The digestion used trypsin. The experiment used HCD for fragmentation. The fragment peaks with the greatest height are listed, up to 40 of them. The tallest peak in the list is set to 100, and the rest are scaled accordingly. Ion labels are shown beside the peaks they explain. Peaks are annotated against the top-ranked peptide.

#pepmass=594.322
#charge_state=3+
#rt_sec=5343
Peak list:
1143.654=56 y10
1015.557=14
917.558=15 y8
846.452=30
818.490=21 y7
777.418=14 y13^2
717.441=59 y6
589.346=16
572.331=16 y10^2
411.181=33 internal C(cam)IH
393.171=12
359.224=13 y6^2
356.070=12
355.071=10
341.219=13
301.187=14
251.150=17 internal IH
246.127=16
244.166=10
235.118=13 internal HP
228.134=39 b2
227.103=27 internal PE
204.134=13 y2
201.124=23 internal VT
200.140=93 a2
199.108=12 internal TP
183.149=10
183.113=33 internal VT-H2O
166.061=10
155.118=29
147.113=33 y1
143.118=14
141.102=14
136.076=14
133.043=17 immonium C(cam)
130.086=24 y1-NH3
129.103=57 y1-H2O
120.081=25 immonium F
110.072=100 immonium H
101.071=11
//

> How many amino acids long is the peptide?
15 residues.

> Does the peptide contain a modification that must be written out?
Yes, record carbamidomethylation on C3.

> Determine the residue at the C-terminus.
The residue is lysine (K).

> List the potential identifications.
NLC(cam)IHPEVTPLRFGK (prob. 99%)

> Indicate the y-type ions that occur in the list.
y1, y2, y6, y7, y8, y10 and y13.